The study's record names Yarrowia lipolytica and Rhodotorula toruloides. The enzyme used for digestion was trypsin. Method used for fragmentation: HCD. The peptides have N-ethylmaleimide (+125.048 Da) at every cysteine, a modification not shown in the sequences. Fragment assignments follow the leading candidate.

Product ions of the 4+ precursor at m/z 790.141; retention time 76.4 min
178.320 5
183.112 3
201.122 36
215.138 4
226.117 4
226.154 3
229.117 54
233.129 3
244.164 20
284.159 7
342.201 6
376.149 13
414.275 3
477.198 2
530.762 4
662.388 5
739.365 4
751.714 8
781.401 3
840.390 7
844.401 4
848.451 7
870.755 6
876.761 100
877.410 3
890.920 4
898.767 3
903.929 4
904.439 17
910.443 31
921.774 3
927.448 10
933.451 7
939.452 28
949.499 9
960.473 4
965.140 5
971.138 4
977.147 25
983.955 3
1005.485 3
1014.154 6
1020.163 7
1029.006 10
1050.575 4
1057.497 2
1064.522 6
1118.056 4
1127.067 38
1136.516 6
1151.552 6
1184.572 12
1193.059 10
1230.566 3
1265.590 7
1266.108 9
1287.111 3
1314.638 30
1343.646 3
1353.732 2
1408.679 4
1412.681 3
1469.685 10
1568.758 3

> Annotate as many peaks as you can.
m/z 244.16: y2 +PK
m/z 414.28: y4 +GL
m/z 662.39: y6 +FT
m/z 848.45: y8 +GE
m/z 949.50: y9 +T
m/z 1064.52: y10 +D
m/z 1151.55: y11 +S
m/z 1265.59: y12 +N
m/z 1412.68: y13 +F
m/z 1469.69: y14 +G
m/z 1568.76: y15 +V
m/z 903.93: y17^2 +TH
m/z 960.47: y18^2 +L
m/z 1029.01: y19^2 +H
m/z 1127.07: y21^2 +PV
m/z 751.71: y21^3
m/z 1184.57: y22^2 +D
m/z 1266.11: y23^2 +Y
m/z 844.40: y23^3
m/z 1314.64: y24^2 +P
m/z 876.76: y24^3
m/z 910.44: y25^3 +T
m/z 1408.68: y26^2 +S
m/z 939.45: y26^3
m/z 977.15: y27^3 +I
m/z 1020.16: y28^3 +E
m/z 229.12: b2 +VE
m/z 342.20: b3 +I
m/z 226.15: y2-H2O
m/z 1118.06: y21-H2O^2
m/z 201.12: a2
m/z 215.14: int. LT
m/z 376.15: int. PYD
m/z 477.20: int. TPYD

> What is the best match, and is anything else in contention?
VEISTPYDPVHLTHVGFNSDTGEFTGLPK
Conf.: almost certain

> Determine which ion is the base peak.
Identity of m/z 876.761: y24^3 - the last 24 residues (PYDPVHLTHVGFNSDTGEFTGLPK), charge 3+.

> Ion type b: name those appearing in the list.
b2 and b3.

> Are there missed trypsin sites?
No, none.